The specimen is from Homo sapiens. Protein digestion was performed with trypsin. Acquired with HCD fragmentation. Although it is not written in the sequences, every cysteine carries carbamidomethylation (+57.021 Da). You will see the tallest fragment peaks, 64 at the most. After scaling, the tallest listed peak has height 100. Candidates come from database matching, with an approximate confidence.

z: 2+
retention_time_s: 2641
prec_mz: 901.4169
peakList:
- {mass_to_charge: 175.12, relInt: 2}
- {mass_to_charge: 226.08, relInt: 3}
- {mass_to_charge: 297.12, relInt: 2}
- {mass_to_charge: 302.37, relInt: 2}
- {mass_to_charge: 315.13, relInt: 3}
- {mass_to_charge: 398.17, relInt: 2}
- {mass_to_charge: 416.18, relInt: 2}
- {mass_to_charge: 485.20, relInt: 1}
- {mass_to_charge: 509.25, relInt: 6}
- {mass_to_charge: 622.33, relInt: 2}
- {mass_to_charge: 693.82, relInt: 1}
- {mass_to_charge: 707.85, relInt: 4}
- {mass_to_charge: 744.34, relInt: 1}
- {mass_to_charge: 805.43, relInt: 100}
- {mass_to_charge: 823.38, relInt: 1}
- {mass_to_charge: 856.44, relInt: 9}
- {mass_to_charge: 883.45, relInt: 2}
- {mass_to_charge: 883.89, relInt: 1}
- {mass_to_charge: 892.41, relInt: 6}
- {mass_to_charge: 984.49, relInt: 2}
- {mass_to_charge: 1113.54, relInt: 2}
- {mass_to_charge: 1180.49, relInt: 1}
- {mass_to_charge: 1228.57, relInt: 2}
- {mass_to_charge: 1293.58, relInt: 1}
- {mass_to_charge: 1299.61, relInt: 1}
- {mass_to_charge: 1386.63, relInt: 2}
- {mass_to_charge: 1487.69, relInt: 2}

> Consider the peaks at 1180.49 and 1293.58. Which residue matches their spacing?
The gap comes to 113.09. The residue that fits is leucine or isoleucine (L/I), residue mass 113.08.

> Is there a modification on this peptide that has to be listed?
Yes, it is modified: acetylation on the N-terminus.

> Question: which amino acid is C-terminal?
Arginine (R)

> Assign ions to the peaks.
175.12,y1 +R
509.25,y4 +GNY
622.33,y5 +I
856.44,y7 +PH
984.49,y8 +Q
1113.54,y9 +E
1228.57,y10 +D
1299.61,y11 +A
1386.63,y12 +S
693.82,y12^2
1487.69,y13 +T
744.34,y13^2
823.38,y15^2 +SA
315.13,b3 +[Acetyl]-NSA
416.18,b4 +T
1180.49,b11
1293.58,b12 +I
226.08,b2-H2O
297.12,b3-H2O
398.17,b4-H2O
485.20,b5-H2O
892.41,precursor-H2O^2

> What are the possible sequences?
[Acetyl]-NSATSADEQPHIGNYR - probable

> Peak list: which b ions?
b3, b4, b11 and b12.

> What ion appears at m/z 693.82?
The annotation at m/z 693.82 is y12^2, which stands for the last 12 residues (SADEQPHIGNYR), charge 2+.

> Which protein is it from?
Serine/threonine-protein kinase MARK2 (MARK2, Q7KZI7), residues 39 to 54.